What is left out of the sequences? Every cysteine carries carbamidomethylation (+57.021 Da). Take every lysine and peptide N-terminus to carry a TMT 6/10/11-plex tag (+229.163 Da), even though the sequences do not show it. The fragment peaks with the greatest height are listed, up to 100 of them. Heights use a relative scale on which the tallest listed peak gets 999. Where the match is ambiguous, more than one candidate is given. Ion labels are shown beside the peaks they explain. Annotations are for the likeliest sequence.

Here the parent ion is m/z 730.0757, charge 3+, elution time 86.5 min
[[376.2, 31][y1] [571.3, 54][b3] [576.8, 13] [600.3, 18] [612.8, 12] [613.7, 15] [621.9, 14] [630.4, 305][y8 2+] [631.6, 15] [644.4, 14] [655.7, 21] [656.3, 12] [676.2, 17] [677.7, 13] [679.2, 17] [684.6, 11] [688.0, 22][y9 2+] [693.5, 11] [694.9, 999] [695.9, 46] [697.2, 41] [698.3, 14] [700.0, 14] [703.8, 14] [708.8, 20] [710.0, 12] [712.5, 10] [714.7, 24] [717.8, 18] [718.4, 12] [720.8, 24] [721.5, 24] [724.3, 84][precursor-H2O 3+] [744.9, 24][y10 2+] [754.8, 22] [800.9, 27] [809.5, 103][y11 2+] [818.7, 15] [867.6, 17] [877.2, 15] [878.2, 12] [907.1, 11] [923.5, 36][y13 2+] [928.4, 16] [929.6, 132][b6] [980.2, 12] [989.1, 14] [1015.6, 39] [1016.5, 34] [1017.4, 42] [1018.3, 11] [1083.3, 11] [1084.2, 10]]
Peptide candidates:
- ILDENDNRPQFLQK: 0.99
Chemical formula: C91[13C]8H160N24[15N]2O29 | Calculated monoisotopic mass: 2187.2054 Da | Bond coverage: 6 of 13 | Protein match: FAT atypical cadherin 1 (Fat1, A0A1L1SQU7) | Location: 1236-1249 | Organism: Mus musculus | Neutral mass: 2187.205 Da | Residues whose order the peaks leave open: L2-D3, N7-Q13

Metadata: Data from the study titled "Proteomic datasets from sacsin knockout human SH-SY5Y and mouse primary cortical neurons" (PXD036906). Species: Mus musculus. The enzyme used for digestion was trypsin. Method used for fragmentation: CID. Fragment masses are of low resolution, good to about 0.5 m/z.